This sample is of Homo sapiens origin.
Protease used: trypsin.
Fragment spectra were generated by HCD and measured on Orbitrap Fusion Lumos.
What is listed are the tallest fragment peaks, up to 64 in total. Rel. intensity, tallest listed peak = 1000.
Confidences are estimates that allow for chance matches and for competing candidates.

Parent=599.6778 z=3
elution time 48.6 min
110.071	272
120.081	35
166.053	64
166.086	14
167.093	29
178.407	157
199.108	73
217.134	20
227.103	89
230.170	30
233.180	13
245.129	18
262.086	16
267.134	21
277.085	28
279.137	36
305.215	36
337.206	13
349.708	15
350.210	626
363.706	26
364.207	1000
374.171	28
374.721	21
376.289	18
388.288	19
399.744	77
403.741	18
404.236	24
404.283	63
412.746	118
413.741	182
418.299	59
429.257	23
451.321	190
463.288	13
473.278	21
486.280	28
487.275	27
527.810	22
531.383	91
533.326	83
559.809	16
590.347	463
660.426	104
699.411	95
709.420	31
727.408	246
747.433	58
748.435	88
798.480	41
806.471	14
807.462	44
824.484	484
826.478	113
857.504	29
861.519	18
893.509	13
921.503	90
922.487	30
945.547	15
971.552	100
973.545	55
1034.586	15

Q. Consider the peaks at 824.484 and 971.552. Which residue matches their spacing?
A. Between the peaks lies a gap of 147.068, matching phenylalanine (F), for which the residue mass is 147.068.

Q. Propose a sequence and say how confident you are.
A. (+304.21)-VEGHVFPEFK(+304.21)
How sure: 99%
Also possible: nothing close

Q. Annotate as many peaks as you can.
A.
mz,ion
451.321,y1 +K(+304.21)
824.484,y4 +PEF
412.746,y4 2+
971.552,y5 +F
486.280,y5 2+
404.283,b1 +(+304.21)-V
533.326,b2 +E
590.347,b3 +G
727.408,b4 +H
364.207,b4 2+
826.478,b5 +V
413.741,b5 2+
973.545,b6 +F
487.275,b6 2+
709.420,y3-H2O
806.471,y4-H2O
807.462,y4-NH3
403.741,y4-H2O 2+
404.236,y4-NH3 2+
376.289,a1
699.411,a4
798.480,a5
945.547,a6
199.108,internal PE-CO
217.134,internal FP-CO
227.103,internal PE
245.129,internal FP
374.171,internal FPE
110.071,Imm-H
120.081,Imm-F
305.215,whole tag

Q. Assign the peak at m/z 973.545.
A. The peak at m/z 973.545 is assigned to b6, which represents the first 6 residues (VEGHVF), charge 1+.

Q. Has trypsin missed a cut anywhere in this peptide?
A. None present.